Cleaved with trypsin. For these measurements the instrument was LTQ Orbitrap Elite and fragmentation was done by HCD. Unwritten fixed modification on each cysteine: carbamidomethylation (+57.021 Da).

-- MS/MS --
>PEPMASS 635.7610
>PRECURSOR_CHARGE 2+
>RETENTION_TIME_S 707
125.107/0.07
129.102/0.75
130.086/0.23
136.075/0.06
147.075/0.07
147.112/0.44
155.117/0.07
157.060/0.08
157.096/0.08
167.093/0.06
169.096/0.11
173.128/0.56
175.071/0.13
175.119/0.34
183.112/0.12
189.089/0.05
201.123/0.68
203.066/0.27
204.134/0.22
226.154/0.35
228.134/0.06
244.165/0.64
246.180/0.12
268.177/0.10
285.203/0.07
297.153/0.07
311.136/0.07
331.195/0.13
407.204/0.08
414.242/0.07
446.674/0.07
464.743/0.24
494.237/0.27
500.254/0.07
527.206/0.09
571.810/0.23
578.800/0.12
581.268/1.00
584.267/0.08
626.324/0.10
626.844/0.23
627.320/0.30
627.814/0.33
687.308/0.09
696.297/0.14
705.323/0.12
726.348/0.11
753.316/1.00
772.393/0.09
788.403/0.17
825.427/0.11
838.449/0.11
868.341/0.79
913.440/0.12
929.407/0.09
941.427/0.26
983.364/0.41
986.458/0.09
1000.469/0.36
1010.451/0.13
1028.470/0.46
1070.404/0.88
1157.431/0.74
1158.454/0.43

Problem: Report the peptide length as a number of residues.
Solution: Number of residues: 12.

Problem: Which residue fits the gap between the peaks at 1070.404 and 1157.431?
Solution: The gap amounts to 87.027; the matching residue is serine (S) at residue mass 87.032.

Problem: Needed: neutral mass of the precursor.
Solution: 1269.507 Da, i.e. (m/z − 1.00728) × 2.

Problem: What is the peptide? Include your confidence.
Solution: LSSDDGDSSTMR
Match probability: 0.99

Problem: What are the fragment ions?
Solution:
581.268  y5
753.316  y7
1070.404  y10
868.341  y8
1157.431  y11
201.123  b2
173.128  a2
983.364  y9
175.119  y1
203.066  internal SD
494.237  y4
696.297  y6
175.071  internal SS
183.112  b2-H2O
157.060  internal SS-H2O
407.204  y3
147.075  internal SS-CO